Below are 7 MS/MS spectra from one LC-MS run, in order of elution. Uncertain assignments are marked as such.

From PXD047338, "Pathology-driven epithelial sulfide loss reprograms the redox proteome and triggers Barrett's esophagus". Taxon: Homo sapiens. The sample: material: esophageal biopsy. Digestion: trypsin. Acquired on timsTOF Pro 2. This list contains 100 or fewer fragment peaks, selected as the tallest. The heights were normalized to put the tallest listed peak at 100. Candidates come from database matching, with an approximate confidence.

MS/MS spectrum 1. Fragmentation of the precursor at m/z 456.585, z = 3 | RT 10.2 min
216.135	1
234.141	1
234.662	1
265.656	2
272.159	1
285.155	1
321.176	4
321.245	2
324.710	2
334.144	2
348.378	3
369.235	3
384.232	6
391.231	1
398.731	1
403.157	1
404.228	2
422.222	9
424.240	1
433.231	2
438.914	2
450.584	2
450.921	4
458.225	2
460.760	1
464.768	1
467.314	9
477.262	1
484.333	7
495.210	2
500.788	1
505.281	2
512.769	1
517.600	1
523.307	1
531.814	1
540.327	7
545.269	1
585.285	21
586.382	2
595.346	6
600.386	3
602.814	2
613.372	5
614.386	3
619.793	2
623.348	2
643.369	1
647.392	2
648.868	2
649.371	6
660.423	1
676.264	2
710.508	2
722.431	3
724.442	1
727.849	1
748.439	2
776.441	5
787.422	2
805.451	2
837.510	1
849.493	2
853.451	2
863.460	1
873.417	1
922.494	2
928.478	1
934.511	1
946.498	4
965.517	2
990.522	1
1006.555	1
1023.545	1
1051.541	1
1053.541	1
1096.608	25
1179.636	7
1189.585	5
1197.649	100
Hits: {"AVTGFSWRKTSK": "medium"}
Labelled peaks: y2 at 234.14, y9 at 1096.61, y10 at 1197.65, y11²⁺ at 648.87, b3 at 272.16, y2-H2O at 216.14, y10-H2O at 1179.64, b6-H2O at 545.27, b11-NH3²⁺ at 602.81, precursor-H2O³⁺ at 450.58, precursor-NH3³⁺ at 450.92

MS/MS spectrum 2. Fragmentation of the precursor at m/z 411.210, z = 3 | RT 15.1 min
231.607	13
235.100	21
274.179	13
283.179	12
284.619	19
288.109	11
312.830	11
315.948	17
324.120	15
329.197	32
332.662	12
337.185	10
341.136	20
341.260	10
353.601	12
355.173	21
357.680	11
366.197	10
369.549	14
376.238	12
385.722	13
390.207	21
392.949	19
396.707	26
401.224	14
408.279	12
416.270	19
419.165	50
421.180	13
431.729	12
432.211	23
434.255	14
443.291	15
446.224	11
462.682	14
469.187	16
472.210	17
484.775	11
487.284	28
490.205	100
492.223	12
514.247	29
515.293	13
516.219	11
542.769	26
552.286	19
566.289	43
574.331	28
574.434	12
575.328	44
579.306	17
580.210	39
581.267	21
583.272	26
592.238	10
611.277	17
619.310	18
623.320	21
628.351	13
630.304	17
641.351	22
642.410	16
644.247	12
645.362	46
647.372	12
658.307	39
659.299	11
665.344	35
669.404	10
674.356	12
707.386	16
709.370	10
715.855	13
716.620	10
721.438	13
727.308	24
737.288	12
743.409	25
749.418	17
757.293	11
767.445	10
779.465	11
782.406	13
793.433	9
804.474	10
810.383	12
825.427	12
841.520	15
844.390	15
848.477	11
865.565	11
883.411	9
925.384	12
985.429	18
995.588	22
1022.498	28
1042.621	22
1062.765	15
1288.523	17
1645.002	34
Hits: {"RM[Oxidation]DAPASAAAVR": "fairly high"}
Labelled peaks: y6 at 574.33, y7 at 645.36, b3 at 419.17, b4 at 490.21, b6 at 658.31, y7-NH3 at 628.35, b3-CH4SO at 355.17, b7-H2O at 727.31

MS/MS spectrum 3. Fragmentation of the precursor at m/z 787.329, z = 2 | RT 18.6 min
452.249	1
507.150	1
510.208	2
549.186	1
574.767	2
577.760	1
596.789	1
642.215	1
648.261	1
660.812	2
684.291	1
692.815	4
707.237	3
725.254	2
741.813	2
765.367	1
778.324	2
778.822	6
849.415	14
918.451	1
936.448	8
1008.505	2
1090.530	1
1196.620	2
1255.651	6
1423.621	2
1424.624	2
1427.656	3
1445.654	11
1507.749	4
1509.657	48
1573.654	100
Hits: {"[Acetyl]-M[Oxidation]ETM[Oxidation]ASPGKDNYR": "fairly high"}
Labelled peaks: y7 at 849.42, y8 at 936.45, y10²⁺ at 577.76, y12²⁺ at 692.82, b6 at 725.25, y8-H2O at 918.45, y12-CH4SO²⁺ at 660.81, y12-NH3²⁺ at 684.29, b6-H2O at 707.24, precursor-H2O²⁺ at 778.32, precursor-NH3²⁺ at 778.82, precursor at 1573.65

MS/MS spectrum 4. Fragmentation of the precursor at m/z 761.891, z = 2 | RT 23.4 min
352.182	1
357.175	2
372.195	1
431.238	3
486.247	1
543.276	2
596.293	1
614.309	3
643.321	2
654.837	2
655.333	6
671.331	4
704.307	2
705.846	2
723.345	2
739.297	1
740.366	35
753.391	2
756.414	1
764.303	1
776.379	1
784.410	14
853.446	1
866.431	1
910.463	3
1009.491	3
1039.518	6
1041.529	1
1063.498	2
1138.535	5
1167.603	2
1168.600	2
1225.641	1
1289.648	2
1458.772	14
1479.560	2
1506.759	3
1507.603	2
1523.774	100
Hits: {"LTAVEGSM[Oxidation]KENISK": "fairly high"}
Labelled peaks: y9 at 1009.49, y10 at 1138.54, y12²⁺ at 654.84, b12 at 1289.65, b12-CH4SO at 1225.64, precursor-NH3²⁺ at 753.39

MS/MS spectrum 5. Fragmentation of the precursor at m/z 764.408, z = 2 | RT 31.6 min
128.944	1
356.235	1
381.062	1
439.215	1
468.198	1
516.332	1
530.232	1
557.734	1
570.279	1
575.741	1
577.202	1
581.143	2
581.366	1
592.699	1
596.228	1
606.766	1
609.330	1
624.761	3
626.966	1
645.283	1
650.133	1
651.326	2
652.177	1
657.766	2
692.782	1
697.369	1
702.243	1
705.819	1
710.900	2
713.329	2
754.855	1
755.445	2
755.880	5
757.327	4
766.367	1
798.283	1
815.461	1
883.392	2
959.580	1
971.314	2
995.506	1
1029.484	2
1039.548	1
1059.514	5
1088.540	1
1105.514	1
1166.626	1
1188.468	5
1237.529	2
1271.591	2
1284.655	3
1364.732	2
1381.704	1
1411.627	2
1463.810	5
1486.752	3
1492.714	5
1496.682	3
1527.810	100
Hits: {"LINKPM[Oxidation]VGPEAGGTK": "fairly high"}
Labelled peaks: y11 at 1059.51, y13²⁺ at 651.33, b11 at 1166.63, b14 at 1381.70, precursor at 1527.81

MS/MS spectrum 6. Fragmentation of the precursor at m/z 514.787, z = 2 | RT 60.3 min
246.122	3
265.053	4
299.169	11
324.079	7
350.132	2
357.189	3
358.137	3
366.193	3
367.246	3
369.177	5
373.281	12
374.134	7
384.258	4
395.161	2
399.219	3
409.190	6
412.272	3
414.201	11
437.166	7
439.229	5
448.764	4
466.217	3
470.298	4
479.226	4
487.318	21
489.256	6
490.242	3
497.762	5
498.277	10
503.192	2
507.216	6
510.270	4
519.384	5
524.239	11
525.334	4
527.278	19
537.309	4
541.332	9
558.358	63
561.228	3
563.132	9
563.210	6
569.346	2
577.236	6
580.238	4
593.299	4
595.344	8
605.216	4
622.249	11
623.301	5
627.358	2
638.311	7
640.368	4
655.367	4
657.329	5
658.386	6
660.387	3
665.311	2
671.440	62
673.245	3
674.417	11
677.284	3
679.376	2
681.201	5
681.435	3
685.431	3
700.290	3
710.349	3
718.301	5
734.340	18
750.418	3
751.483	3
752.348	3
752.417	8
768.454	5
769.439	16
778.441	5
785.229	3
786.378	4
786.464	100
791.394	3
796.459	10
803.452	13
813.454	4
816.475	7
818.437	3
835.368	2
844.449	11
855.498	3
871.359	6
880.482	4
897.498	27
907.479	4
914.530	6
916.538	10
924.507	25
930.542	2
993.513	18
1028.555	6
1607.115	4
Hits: {"NQDLANLIK": "high"}
Labelled peaks: y3 at 373.28, y4 at 487.32, y5 at 558.36, y6 at 671.44, y7 at 786.46, y8 at 914.53, b3 at 358.14, y4-NH3 at 470.30, y5-NH3 at 541.33, y7-H2O at 768.45, y7-NH3 at 769.44, y8-NH3 at 897.50, y8-H2O²⁺ at 448.76, b5-H2O at 524.24, b7-NH3 at 752.35, internal LAN at 299.17

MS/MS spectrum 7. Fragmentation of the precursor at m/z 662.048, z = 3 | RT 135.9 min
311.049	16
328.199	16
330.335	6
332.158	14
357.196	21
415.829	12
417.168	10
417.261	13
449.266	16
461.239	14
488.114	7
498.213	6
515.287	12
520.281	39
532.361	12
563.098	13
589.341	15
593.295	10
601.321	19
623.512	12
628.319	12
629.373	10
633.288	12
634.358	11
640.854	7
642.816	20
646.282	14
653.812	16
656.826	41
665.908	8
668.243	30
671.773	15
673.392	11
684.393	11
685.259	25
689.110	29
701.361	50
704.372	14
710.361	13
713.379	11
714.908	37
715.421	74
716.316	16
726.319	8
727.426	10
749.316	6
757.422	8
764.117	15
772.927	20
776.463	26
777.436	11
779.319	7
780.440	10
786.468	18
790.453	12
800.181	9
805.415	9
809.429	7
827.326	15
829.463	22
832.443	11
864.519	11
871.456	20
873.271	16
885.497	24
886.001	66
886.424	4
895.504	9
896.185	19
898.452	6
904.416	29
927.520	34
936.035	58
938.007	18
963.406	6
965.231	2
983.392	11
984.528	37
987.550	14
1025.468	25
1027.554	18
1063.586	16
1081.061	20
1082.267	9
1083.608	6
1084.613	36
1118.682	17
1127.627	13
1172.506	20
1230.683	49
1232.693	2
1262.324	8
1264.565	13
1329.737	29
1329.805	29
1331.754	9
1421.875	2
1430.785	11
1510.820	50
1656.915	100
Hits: {"ITLLDVVFVLDHSGSIKK": "high"}
Labelled peaks: y8 at 871.46, y9 at 984.53, y10 at 1083.61, y11 at 1230.68, y12 at 1329.74, y13²⁺ at 714.91, y15 at 1656.92, y16²⁺ at 885.50, y17²⁺ at 936.04, y17-NH3²⁺ at 927.52, internal DVVF at 461.24